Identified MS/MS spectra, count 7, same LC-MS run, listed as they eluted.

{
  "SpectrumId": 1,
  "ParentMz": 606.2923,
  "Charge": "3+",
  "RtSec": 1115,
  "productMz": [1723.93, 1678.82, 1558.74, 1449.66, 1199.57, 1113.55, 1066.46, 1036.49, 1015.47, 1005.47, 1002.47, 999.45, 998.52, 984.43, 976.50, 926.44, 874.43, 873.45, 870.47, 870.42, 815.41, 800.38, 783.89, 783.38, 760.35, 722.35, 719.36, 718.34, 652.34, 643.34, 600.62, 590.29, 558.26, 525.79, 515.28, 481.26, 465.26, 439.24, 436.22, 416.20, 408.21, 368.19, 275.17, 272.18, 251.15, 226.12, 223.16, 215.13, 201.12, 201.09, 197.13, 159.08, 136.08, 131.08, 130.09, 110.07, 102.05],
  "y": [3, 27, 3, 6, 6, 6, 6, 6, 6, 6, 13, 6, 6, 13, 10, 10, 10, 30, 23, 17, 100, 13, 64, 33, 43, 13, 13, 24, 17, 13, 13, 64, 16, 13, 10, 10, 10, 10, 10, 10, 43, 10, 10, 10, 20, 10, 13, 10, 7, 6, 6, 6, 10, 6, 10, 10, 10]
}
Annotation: {"275.17": "y3 +GAK", "590.29": "y6 +PSM", "718.34": "y8 +GA", "815.41": "y9 +P", "408.21": "y9^2", "760.35": "b7", "873.45": "b8 +L", "1002.47": "b9 +E", "800.38": "b16^2", "130.09": "y1-17", "926.44": "y10-18", "600.62": "parent-17^3", "226.12": "int. PGA", "102.05": "immonium E"}
Best hit: TTAKDQDLEPGAPSMGAK (prob. 0.90)
Theoretical neutral mass: 1815.8673 Da
Cleavages seen: 7 of 17
Order taken from the database: T1-D7, G11-A12, P13-M15, A17-K18

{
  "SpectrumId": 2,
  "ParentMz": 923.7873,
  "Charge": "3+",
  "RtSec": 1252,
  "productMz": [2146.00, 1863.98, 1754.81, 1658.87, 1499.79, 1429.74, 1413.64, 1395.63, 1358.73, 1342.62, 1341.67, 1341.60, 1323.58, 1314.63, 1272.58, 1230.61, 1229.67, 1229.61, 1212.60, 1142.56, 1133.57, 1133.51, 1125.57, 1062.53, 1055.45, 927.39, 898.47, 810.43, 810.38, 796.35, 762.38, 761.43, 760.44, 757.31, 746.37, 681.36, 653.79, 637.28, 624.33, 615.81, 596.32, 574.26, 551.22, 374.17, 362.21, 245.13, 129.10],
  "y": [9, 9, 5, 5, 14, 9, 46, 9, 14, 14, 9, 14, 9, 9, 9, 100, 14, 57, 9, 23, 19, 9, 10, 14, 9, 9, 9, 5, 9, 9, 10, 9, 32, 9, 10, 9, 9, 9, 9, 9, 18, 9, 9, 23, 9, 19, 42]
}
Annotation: {"760.44": "y7", "1229.61": "y12", "1499.79": "y15 +AAK", "2146.00": "y23", "245.13": "b2 +LM", "374.17": "b3 +E", "810.38": "b7", "1341.60": "b14", "1212.60": "y12-17", "1133.51": "y24-17^2", "1323.58": "b14-18", "762.38": "b16-17^2"}
Best hit: LMELHGEGGTSSAAAKPAEGDTGAKVER (prob. 0.90)
Theoretical neutral mass: 2768.3399 Da
Cleavages seen: 8 of 27
Order taken from the database: L1-M2, L4-H5, G6-E7, G8-A13, A15-K16, P17-D21, T22-R28

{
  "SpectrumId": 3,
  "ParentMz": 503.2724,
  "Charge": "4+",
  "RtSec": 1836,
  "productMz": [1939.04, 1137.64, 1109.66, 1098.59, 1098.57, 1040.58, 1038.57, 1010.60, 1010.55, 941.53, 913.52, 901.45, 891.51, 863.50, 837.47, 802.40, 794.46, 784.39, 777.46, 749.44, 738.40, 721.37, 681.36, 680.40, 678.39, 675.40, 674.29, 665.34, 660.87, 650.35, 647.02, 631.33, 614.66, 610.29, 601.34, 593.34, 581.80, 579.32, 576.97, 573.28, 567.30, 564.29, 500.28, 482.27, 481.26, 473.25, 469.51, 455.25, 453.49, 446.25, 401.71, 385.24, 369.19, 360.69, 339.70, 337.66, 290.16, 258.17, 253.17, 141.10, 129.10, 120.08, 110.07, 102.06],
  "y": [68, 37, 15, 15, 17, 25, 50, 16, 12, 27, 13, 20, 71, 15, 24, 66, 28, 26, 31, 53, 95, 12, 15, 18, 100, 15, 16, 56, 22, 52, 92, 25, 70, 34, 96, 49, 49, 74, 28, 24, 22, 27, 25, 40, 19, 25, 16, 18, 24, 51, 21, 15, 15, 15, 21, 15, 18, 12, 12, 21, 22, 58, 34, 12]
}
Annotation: {"564.29": "y4", "665.34": "y5 +T", "802.40": "y6 +H", "401.71": "y6^2", "901.45": "y7 +V", "581.80": "y9^2 +NF", "631.33": "y10^2 +V", "576.97": "y14^3", "614.66": "y15^3 +I", "1939.04": "y16 +P", "647.02": "y16^3", "650.35": "b6", "749.44": "b7 +V", "129.10": "y1-18", "601.34": "y5-64", "738.40": "y6-64", "784.39": "y6-18", "837.47": "y7-64", "573.28": "y9-17^2", "141.10": "a2", "369.19": "int. RPD", "482.27": "int. IRPD", "579.32": "int. PIRPD", "678.39": "int. PIRPDV", "110.07": "immonium H", "120.08": "immonium F"}
Best hit: APIRPDVVNFVHTNM[Oxidation]RK (prob. 0.99)
Theoretical neutral mass: 2009.0629 Da
Cleavages seen: 10 of 16
Order taken from the database: R4-D6, N9-F10, N14-K17

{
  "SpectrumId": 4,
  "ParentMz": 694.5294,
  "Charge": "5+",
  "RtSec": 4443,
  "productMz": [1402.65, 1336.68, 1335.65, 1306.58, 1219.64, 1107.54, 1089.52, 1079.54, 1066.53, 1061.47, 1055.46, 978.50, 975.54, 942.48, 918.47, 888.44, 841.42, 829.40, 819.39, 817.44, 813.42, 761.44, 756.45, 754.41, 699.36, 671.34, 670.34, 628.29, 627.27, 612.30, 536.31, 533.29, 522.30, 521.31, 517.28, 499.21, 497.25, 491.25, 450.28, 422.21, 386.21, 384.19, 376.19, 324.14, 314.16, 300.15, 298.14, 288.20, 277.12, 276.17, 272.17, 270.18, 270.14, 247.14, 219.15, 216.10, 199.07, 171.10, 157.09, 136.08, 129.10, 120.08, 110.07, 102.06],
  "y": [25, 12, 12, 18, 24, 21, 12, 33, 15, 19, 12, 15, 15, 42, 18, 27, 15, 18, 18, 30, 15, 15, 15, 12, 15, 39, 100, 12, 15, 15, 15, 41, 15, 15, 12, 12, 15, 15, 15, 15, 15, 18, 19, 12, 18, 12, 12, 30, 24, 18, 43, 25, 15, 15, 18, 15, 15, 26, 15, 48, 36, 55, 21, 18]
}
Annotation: {"272.17": "y2 +PR", "386.21": "y3 +N", "533.29": "y4 +F", "670.34": "y5 +H", "888.44": "y7 +AF", "1306.58": "y11", "157.09": "b2 +GV", "270.18": "b3 +I", "450.28": "b5-18", "829.40": "b15-17^2", "129.10": "a2", "384.19": "int. PTNA", "499.21": "int. PTNAD", "627.27": "int. PTNADQ", "102.06": "immonium E", "110.07": "immonium H", "120.08": "immonium F"}
Best hit: GVIPTNADQFEINFKTGQSDSDDTAFHFNPR (prob. 0.90)
Theoretical neutral mass: 3467.6018 Da
Cleavages seen: 8 of 30
Order taken from the database: G1-V2, P4-D20, S21-T24, A25-F26, P30-R31

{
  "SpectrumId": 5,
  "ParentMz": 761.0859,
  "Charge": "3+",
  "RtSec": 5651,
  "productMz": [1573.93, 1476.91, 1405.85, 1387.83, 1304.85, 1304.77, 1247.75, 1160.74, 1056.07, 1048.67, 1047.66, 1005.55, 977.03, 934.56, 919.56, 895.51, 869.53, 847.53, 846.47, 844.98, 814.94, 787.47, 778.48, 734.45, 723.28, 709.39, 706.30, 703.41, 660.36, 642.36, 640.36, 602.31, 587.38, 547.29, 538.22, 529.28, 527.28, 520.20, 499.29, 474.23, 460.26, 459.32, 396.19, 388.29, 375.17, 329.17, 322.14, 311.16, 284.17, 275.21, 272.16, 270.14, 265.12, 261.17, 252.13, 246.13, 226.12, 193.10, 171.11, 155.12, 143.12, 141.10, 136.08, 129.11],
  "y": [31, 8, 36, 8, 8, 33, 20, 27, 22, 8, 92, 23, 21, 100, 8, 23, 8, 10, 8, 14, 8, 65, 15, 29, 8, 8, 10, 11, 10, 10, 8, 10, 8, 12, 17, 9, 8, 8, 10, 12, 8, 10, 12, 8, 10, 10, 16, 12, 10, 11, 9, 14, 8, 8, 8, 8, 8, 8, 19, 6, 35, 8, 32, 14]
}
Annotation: {"275.21": "y2 +KK", "388.29": "y3 +L", "587.38": "y5 +QA", "734.45": "y6 +F", "847.53": "y7 +L", "934.56": "y8 +S", "1047.66": "y9 +I", "1160.74": "y10 +I", "1247.75": "y11 +S", "1304.77": "y12 +G", "1405.85": "y13 +T", "703.41": "y13^2", "1573.93": "y15 +PA", "787.47": "y15^2", "844.98": "y16^2 +D", "895.51": "y17^2 +T", "977.03": "y18^2 +Y", "1005.55": "y19^2 +G", "1056.07": "y20^2 +T", "171.11": "b2 +AV", "272.16": "b3 +T", "1387.83": "y13-18", "778.48": "y15-18^2", "474.23": "b5-18", "143.12": "a2", "265.12": "int. YT", "270.14": "int. PAT", "322.14": "int. TGY", "460.26": "int. LFQA", "527.28": "int. PATGSI", "136.08": "immonium Y"}
Best hit: AVTGYTDPATGSIISLFQALKK (prob. 0.99)
Theoretical neutral mass: 2280.2365 Da
Cleavages seen: 17 of 21
Order taken from the database: A1-V2, P8-A9, Q18-A19

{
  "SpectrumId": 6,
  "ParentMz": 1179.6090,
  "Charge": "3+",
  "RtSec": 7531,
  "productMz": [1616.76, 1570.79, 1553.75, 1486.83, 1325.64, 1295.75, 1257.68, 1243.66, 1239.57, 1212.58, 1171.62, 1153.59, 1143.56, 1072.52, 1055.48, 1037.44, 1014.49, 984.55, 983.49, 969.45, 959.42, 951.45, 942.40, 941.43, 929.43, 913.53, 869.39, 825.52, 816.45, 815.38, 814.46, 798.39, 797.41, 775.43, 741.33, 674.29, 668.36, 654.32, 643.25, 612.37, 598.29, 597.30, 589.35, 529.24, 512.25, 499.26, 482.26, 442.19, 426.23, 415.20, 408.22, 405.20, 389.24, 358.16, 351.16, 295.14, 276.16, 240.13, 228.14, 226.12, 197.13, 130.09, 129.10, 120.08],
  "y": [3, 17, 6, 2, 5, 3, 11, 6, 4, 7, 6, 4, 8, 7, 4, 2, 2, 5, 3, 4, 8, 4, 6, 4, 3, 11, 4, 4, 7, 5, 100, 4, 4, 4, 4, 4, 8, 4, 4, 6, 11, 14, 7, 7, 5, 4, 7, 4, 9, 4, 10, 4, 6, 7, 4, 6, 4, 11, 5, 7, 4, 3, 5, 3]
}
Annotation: {"276.16": "y2 +EK", "389.24": "y3 +L", "589.35": "y5 +SI", "814.46": "y7 +PQ", "913.53": "y8 +V", "984.55": "y9 +A", "1257.68": "y12 +SGE", "959.42": "b9", "1072.52": "b10 +L", "1143.56": "b11 +A", "1570.79": "b15", "129.10": "y1-18", "130.09": "y1-17", "1153.59": "y11-17", "941.43": "b9-18", "942.40": "b9-17", "1055.48": "b10-17", "1212.58": "b12-18", "1325.64": "b13-18", "1553.75": "b15-17", "226.12": "int. PQ", "240.13": "int. PAA", "482.26": "int. PAALE", "668.36": "int. PQSILE"}
Best hit: EATNLC[Carbamidomethyl]NGVLASLNLPAALEDLSGEAVPQSILEK (prob. 0.90)
Theoretical neutral mass: 3535.8080 Da
Cleavages seen: 11 of 33
Order taken from the database: E1-V9, S12-L15, P16-L22, S23-E25, P28-Q29, S30-I31, E33-K34

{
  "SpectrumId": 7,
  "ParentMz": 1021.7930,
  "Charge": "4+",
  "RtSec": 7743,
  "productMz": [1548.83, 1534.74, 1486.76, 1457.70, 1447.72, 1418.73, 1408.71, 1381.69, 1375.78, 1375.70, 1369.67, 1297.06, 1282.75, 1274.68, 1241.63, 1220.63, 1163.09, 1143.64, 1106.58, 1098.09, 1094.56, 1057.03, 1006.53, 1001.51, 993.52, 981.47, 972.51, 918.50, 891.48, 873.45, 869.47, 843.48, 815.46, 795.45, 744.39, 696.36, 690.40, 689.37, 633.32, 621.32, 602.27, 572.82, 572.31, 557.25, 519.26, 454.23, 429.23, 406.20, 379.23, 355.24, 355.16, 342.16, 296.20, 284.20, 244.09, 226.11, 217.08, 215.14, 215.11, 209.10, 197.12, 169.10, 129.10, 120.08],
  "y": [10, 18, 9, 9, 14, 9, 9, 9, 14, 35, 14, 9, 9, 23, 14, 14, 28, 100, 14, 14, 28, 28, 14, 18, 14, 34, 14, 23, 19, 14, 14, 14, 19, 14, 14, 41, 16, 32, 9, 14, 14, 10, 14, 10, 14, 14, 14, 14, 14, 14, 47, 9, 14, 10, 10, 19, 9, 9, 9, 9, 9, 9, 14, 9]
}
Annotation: {"690.40": "y6", "918.50": "y8 +EV", "1143.64": "y10 +PQ", "572.31": "y10^2", "1274.68": "y11 +M", "1375.70": "y12 +T", "689.37": "b6", "981.47": "b8 +YE", "1094.56": "b9 +I", "1241.63": "b10 +F", "621.32": "b10^2", "1369.67": "b11 +Q", "1057.03": "b18^2", "1106.58": "b19^2 +V", "1163.09": "b20^2 +I", "129.10": "y1-18", "355.16": "int. PQE", "406.20": "int. IYE", "454.23": "int. PQEV", "696.36": "int. PQEVLE", "120.08": "immonium F"}
Best hit: GFKDQIYEIFQKLGTDTQVILLSATMPQEVLEVTTK (prob. 0.90)
Theoretical neutral mass: 4083.1490 Da
Cleavages seen: 13 of 35
Order taken from the database: G1-I6, Y7-E8, K12-Q18, L21-A24, P27-Q28, E29-V30, L31-K36

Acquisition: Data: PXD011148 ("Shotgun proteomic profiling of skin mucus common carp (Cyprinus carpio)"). Sample species: Cyprinus carpio. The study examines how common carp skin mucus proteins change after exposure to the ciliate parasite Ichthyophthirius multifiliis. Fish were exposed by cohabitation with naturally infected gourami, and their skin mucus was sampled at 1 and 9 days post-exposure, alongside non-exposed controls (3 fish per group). Conditions of this sample: material: skin mucus; treatment: Ichthyophthirius multifiliis exposure by cohabitation; time: 9 days post-exposure; group: exposed 9 days. Protease: trypsin. Instrument: TripleTOF 5600.